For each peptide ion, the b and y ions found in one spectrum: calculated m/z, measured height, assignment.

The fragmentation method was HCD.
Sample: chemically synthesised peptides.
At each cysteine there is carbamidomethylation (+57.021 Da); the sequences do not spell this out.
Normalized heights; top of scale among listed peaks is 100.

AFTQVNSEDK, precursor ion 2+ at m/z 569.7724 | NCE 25
147.113 2 y1
219.113 34 b2
262.140 8 y2
320.160 14 b3
391.182 1 y3
410.196 4 y7^2
448.219 5 b4
460.720 49 y8^2
478.214 8 y4
534.254 12 y9^2
547.287 7 b5
592.257 38 y5
691.326 50 y6
819.384 35 y7
920.432 100 y8
992.432 2 b9
1067.500 1 y9

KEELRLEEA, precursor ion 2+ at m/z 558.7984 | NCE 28
219.098 5 y2
258.145 6 b2
348.140 2 y3
385.232 1 b6^2
387.187 5 b3
449.753 21 b7^2
461.224 2 y4
500.271 11 b4
514.275 47 b8^2
617.325 9 y5
656.373 5 b5
730.409 23 y6
769.457 3 b6
859.452 68 y7
898.499 9 b7
988.495 100 y8
1027.542 1 b8

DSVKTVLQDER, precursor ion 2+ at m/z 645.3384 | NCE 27
175.119 12 y1
203.066 9 b2
302.135 5 b3
304.162 97 y2
419.188 7 y3
430.230 8 b4
494.775 54 y8^2
531.277 16 b5
544.309 18 y9^2
547.247 17 y4
587.825 31 y10^2
630.346 13 b6
660.331 43 y5
743.430 6 b7
759.400 39 y6
860.447 100 y7
871.488 3 b8
986.515 28 b9
988.542 27 y8
1087.611 2 y9

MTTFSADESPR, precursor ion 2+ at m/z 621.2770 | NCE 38
175.119 5 y1
233.095 15 b2
272.172 15 y2
334.143 4 b3
359.204 37 y3
454.709 5 y8^2
488.246 54 y4
603.273 28 y5
674.310 32 y6
761.342 100 y7
908.411 47 y8
1009.458 42 y9
1110.506 13 y10

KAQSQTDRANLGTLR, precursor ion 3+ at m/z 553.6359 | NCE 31
175.119 36 y1
200.139 14 b2
446.272 21 y4
450.772 43 y8^2
508.286 7 y9^2
558.810 7 y10^2
559.356 7 y5
622.839 7 y11^2
666.355 50 y12^2
730.384 64 y13^2
765.903 100 y14^2

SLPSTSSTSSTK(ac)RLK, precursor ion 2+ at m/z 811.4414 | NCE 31
201.123 3 b2
416.298 1 y3
568.817 1 y10^2
586.404 1 y4
619.341 5 y11^2
662.857 5 y12^2
711.383 100 y13^2
767.925 1 y14^2
774.483 4 y6
861.515 6 y7
962.563 6 y8
1049.595 7 y9
1136.627 8 y10
1237.675 4 y11
1324.707 6 y12
1421.759 10 y13

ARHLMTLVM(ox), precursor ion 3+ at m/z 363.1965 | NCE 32
166.053 100 y1
183.106 13 b3^2
228.146 35 b2
239.648 15 b4^2
265.122 5 y2
305.168 15 b5^2
355.692 23 b6^2
365.204 76 b3
478.288 57 b4
609.329 25 b5
710.377 42 b6
823.461 15 b7

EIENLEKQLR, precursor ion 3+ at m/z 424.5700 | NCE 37
175.119 46 y1
243.134 12 b2
272.682 9 y4^2
288.203 39 y2
337.203 6 y5^2
393.745 19 y6^2
416.262 74 y3
450.767 11 y7^2
515.288 8 y8^2
544.357 100 y4
673.399 96 y5
786.483 33 y6
900.526 8 y7
1029.569 2 y8